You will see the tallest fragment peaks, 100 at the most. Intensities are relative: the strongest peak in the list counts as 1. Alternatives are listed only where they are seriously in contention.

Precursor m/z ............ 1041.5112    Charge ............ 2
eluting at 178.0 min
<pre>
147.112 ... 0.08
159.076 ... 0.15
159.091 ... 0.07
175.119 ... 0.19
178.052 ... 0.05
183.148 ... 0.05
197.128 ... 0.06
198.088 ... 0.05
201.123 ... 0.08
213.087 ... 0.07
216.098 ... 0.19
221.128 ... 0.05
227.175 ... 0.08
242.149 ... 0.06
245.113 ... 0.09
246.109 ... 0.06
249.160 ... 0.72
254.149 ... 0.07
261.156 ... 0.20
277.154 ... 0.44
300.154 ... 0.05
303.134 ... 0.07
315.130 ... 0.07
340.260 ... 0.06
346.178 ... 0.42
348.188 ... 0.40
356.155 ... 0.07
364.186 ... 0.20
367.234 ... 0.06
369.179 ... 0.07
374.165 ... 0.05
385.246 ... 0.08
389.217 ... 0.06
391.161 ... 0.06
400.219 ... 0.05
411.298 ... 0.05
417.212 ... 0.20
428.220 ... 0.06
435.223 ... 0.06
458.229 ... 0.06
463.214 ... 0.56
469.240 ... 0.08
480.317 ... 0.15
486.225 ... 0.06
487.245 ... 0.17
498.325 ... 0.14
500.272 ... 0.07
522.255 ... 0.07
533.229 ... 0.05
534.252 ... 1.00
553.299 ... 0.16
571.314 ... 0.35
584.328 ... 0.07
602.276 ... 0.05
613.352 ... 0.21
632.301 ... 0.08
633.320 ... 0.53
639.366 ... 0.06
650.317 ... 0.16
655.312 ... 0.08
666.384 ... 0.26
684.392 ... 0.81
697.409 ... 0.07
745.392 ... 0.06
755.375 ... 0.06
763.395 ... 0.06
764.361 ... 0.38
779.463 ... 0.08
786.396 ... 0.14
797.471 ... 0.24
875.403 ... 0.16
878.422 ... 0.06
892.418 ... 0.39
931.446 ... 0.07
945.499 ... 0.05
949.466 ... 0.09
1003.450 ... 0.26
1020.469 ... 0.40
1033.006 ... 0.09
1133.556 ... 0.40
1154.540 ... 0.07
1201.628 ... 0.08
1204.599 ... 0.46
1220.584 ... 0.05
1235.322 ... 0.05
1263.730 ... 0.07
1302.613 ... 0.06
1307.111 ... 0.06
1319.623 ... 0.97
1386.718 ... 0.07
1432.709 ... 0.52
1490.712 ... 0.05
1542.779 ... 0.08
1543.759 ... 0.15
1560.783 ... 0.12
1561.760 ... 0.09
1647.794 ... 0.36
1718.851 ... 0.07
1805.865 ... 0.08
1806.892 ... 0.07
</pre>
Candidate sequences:
  YLSASQLDALQQMVADSNK - almost certain
PTMs: none
Molecular formula: C88H144N24O32S
Theoretical neutral mass: 2081.0099 Da
Mass error: -1.0 ppm
Cleavages seen: 17 of 18
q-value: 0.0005
Peptide ends: one end was not made by the enzyme
Fragment ions: y1 at 147.112; internal SA at 159.076; internal SQ-18 at 198.088; internal LS at 201.123; internal SQ at 216.098; internal QL at 242.149; internal SAS at 246.109; a2 at 249.160; y2 at 261.156; b2 at 277.154; internal LDA at 300.154; b3-18 at 346.178; y3 at 348.188; b3 at 364.186; internal SASQ at 374.165; internal ASQL at 400.219; b4-18 at 417.212; b4 at 435.223; y4 at 463.214; b5 at 522.255; y5 at 534.252; b6-18 at 632.301; y6 at 633.320; b6 at 650.317; b7-18 at 745.392; b7 at 763.395; y7 at 764.361; b8 at 878.422; y8 at 892.418; b9-18 at 931.446; b9 at 949.466; y9-17 at 1003.450; y9 at 1020.469; prec-17(2+) at 1033.006; y10 at 1133.556; y11 at 1204.599; y12 at 1319.623; y13 at 1432.709; y14 at 1560.783; y15 at 1647.794; y16 at 1718.851; y17 at 1805.865

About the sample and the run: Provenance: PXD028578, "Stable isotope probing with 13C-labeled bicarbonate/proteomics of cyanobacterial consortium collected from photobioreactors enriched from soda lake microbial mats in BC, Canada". This sample is of Phormidium sp. OSCR origin. Sample conditions: material: cell pellet; treatment: 13C-bicarbonate (2% 13C); setting: stirred photobioreactor, 16:8 h light:dark. Proteolysis was carried out with trypsin. The fragmentation method was HCD, and the measurements were made on Q Exactive.